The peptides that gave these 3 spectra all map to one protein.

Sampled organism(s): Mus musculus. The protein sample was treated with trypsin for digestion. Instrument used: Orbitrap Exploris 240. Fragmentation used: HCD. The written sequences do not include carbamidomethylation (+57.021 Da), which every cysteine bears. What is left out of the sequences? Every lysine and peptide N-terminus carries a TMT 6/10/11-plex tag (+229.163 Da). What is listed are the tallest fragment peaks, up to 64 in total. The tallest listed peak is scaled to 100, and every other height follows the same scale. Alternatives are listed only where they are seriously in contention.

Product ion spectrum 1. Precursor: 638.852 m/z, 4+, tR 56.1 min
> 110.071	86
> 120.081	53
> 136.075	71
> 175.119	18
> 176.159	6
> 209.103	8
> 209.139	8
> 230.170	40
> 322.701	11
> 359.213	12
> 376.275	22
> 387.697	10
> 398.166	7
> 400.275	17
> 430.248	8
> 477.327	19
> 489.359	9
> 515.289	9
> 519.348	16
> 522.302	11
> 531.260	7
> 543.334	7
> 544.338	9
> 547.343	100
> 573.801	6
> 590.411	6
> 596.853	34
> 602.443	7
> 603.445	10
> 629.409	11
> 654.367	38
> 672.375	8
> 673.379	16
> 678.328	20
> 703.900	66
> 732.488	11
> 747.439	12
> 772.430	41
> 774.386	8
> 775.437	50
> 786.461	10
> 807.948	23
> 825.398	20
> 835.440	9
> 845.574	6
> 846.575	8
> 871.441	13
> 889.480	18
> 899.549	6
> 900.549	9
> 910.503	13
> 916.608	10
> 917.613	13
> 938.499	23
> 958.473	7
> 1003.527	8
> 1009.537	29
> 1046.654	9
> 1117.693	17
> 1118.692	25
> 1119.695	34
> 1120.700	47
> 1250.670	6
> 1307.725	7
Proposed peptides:
* LGFPMYAHVDKANFTVQR [0.99]
Peak identities: 175.119 (y1), 835.440 (y7), 596.853 (y8²⁺), 1307.725 (y9), 654.367 (y9²⁺), 703.900 (y10²⁺), 772.430 (y11²⁺), 515.289 (y11³⁺), 807.948 (y12²⁺), 889.480 (y13²⁺), 1003.527 (y15²⁺), 400.275 (b2), 547.343 (b3), 775.437 (b5), 938.499 (b6), 1009.537 (b7), 573.801 (b8²⁺), 519.348 (a3), 747.439 (a5), 910.503 (a6), 209.103 (internal AH), 110.071 (imm H), 120.081 (imm F), 136.075 (imm Y), 230.170 (tag ion)

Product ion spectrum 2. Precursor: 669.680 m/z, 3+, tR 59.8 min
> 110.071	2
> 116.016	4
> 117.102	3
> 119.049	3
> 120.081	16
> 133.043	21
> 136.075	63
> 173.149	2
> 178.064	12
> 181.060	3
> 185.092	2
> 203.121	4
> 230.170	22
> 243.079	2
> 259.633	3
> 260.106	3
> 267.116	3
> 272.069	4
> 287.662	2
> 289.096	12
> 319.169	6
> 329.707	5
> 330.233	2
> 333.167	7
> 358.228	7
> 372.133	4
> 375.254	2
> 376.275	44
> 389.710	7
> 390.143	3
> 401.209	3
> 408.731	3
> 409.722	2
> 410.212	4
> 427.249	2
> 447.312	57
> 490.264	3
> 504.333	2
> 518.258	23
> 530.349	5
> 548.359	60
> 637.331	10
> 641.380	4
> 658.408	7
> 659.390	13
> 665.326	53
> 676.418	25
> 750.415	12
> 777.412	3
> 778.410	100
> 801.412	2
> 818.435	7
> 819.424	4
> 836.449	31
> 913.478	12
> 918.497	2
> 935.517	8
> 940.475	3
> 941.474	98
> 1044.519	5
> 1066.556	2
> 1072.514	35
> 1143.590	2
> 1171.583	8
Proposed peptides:
* QCFLYMVCQTAK [0.99]
Peak identities: 376.275 (y1), 447.312 (y2), 548.359 (y3), 676.418 (y4), 836.449 (y5), 935.517 (y6), 1066.556 (y7), 358.228 (b1), 518.258 (b2), 665.326 (b3), 778.410 (b4), 941.474 (b5), 1072.514 (b6), 1171.583 (b7), 530.349 (y3-H2O), 658.408 (y4-H2O), 659.390 (y4-NH3), 329.707 (y4-H2O²⁺), 818.435 (y5-H2O), 819.424 (y5-NH3), 409.722 (y5-H2O²⁺), 410.212 (y5-NH3²⁺), 918.497 (y6-NH3), 330.233 (a1), 490.264 (a2), 637.331 (a3), 750.415 (a4), 913.478 (a5), 1044.519 (a6), 1143.590 (a7), 260.106 (internal VC), 289.096 (internal CQ), 372.133 (internal CQT-H2O), 390.143 (internal CQT), 120.081 (imm F), 133.043 (imm C(cam)), 136.075 (imm Y), 230.170 (tag ion)

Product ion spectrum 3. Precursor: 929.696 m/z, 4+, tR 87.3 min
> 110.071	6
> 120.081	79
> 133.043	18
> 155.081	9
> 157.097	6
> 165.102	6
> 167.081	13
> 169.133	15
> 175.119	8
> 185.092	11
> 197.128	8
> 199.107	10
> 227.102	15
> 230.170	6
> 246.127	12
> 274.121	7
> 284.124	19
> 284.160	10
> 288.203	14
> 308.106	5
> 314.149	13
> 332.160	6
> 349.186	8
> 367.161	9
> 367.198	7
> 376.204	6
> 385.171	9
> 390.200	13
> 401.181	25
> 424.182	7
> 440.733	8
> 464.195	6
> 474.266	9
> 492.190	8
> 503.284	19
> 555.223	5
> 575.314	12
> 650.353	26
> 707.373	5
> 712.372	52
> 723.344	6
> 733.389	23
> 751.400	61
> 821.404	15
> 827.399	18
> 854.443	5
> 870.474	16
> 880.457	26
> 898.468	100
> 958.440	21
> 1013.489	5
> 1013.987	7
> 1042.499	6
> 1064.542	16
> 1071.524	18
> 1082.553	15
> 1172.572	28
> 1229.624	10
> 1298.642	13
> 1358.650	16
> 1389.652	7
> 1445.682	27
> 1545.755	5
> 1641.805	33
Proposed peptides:
* CIFTFPSFCIMGPEGTPVSWTLMDHTGELR [0.99]
Peak identities: 175.119 (y1), 288.203 (y2), 474.266 (y4), 575.314 (y5), 712.372 (y6), 827.399 (y7), 958.440 (y8), 1071.524 (y9), 1172.572 (y10), 1358.650 (y11), 1445.682 (y12), 723.344 (y12²⁺), 1641.805 (y14), 821.404 (y14²⁺), 1013.489 (y18²⁺), 390.200 (b1), 503.284 (b2), 650.353 (b3), 751.400 (b4), 898.468 (b5), 1082.553 (b7), 1229.624 (b8), 1389.652 (b9), 733.389 (b4-H2O), 880.457 (b5-H2O), 1064.542 (b7-H2O), 870.474 (a5), 155.081 (internal GP), 157.097 (internal PS-CO), 167.081 (internal PS-H2O), 169.133 (internal PV-CO), 185.092 (internal PS), 197.128 (internal PV), 199.107 (internal TP), 227.102 (internal PE), 246.127 (internal CI-CO), 274.121 (internal CI), 284.124 (internal GPE), 284.160 (internal PVS), 308.106 (internal FC), 314.149 (internal FPS-H2O), 332.160 (internal FPS), 385.171 (internal PEGT), 492.190 (internal PSFC), 110.071 (imm H), 120.081 (imm F), 133.043 (imm C(cam)), 230.170 (tag ion), 1013.987 (y18²⁺ isotope)

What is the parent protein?
Glycine N-acyltransferase-like protein Keg1 (Keg1, Q9DCY0).

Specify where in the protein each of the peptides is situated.
QCFLYMVCQTAK (129-140), CIFTFPSFCIMGPEGTPVSWTLMDHTGELR (199-228), LGFPMYAHVDKANFTVQR (256-273).

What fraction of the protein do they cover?
The protein has 295 residues and they cover 60 of them (20%).